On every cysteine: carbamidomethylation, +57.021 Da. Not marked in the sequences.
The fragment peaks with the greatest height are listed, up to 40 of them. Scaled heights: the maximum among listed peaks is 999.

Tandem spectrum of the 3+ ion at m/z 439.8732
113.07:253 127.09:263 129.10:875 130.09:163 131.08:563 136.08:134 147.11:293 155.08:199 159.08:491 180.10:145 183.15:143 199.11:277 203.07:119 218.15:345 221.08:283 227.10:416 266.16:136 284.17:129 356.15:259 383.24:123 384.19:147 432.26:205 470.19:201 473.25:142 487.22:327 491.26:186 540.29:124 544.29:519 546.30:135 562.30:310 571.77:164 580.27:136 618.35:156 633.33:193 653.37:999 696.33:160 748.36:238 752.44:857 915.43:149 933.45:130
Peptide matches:
1. GTPEENQASWAK, 99%
PTMs: none
Formula: C56H84N16O21
Calculated mass: 1316.5997 Da
Precursor mass error: -1.5 ppm
Matched intensity: 44%
Backbone bonds with an ion: 6 of 11
Taxon: Homo sapiens
Annotated peaks:
113.07 253 ?
127.09 263 ?
129.10 875 y1-H2O
130.09 163 y1-NH3
131.08 563 a2
136.08 134 ?
147.11 293 y1
155.08 199 ?
159.08 491 b2
180.10 145 ?
183.15 143 ?
199.11 277 ?
203.07 119 ?
218.15 345 y2
221.08 283 ?
227.10 416 ?
266.16 136 ?
284.17 129 ?
356.15 259 int. PEE
383.24 123 ?
384.19 147 ?
432.26 205 ?
470.19 201 int. PEEN
473.25 142 y4-H2O
487.22 327 ?
491.26 186 y4
540.29 124 ?
544.29 519 y5-H2O
546.30 135 ?
562.30 310 y5
571.77 164 y10-NH3²⁺
580.27 136 y10²⁺
618.35 156 ?
633.33 193 ?
653.37 999 ?
696.33 160 ?
748.36 238 ?
752.44 857 ?
915.43 149 y8-H2O
933.45 130 y8

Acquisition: Organism of origin: Homo sapiens. Fragmentation technique: HCD.